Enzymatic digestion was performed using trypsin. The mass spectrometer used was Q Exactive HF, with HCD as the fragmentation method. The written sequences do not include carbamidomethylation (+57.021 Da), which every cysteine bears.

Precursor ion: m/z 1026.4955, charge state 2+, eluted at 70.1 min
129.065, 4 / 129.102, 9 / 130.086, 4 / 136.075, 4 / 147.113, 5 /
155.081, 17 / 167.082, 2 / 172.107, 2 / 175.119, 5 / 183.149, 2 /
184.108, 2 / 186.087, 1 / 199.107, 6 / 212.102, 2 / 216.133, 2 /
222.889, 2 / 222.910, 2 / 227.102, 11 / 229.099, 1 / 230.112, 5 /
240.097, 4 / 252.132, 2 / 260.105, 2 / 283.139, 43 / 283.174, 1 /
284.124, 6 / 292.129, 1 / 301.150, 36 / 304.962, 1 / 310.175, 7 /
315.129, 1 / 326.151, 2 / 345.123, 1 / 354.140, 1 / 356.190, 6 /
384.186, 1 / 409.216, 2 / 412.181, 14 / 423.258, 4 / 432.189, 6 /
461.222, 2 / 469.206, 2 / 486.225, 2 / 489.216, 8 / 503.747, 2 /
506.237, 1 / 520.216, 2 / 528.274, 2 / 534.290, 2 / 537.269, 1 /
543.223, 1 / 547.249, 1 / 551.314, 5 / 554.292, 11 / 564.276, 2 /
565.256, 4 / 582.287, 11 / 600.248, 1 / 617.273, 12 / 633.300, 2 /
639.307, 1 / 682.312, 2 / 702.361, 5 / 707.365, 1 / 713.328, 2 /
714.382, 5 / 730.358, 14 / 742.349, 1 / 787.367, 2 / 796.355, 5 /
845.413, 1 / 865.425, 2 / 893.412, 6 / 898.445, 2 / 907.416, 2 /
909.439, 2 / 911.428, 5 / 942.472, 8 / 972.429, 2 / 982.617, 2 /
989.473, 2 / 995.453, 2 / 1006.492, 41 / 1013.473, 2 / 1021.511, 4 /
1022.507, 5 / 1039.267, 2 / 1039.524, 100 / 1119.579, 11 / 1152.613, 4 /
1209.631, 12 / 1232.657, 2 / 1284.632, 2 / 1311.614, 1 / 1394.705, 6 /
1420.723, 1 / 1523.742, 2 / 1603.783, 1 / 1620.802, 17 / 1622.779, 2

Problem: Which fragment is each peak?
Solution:
147.113	y1
310.175	y2
423.258	y3
551.314	y4
714.382	y5
845.413	y6
942.472	y7
1039.524	y8
1152.613	y9
1209.631	y10
1394.705	y12
1523.742	y13
1620.802	y14
301.150	b3
432.189	b4
1013.473	b10
129.102	y1-18
130.086	y1-17
534.290	y4-17
1022.507	y8-17
1603.783	y14-17
155.081	b2-18
283.139	b3-18
284.124	b3-17
995.453	b10-18
186.087	int(GQ)
199.107	int(PE-28)
212.102	int(TQ-18)
227.102	int(PE)
229.099	int(MP)
230.112	int(TQ)
260.105	int(QM)
292.129	int(YQ)
315.129	int(EGQ)
326.151	int(PPM)
356.190	int(GQGL)
412.181	int(PEGQ)
469.206	int(PEGQG)
489.216	int(PPMY)
582.287	int(PEGQGL)
617.273	int(PPMYQ)
633.300	int(PMYQL)
730.358	int(PPMYQL)
136.075	imm. Y

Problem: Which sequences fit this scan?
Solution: ATQMPEGQGLPPMYQLYK
Estimated probability: 99%

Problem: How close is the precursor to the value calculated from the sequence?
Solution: A theoretical m/z of 1026.5001 puts the error at -4.5 ppm.